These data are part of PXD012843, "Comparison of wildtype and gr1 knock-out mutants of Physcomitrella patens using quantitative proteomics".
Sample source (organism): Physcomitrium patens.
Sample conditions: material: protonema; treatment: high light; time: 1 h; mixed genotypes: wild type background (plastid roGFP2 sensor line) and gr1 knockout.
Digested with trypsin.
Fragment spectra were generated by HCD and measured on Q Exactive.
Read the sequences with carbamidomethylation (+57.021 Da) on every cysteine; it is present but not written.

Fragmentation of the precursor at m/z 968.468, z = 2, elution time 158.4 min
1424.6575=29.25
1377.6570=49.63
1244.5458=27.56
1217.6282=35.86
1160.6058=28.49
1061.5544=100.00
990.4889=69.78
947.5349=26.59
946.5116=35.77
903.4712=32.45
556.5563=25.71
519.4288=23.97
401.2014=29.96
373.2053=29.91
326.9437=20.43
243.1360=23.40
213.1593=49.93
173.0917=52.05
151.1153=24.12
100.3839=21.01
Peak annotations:
| m/z | ion |
|---|---|
| 903.4712 | y8 |
| 990.4889 | y9 +S |
| 1061.5544 | y10 +A |
| 1160.6058 | y11 +V |
| 1217.6282 | y12 +G |
| 1377.6570 | y13 +C |
| 173.0917 | b2 +TA |
| 401.2014 | b4 +LD |
| 373.2053 | a4 |
Proposed sequence: TALDTGCGVASWGGDLLSR
Probability correct: 0.90
Molecular formula: C81H130N24O29S; Matched intensity: 58%; Cleavages seen: 8 of 18; Protein match: Methyltransferase (LOC112284584, A9SWV7); Location: 190-208; Organism: Physcomitrium patens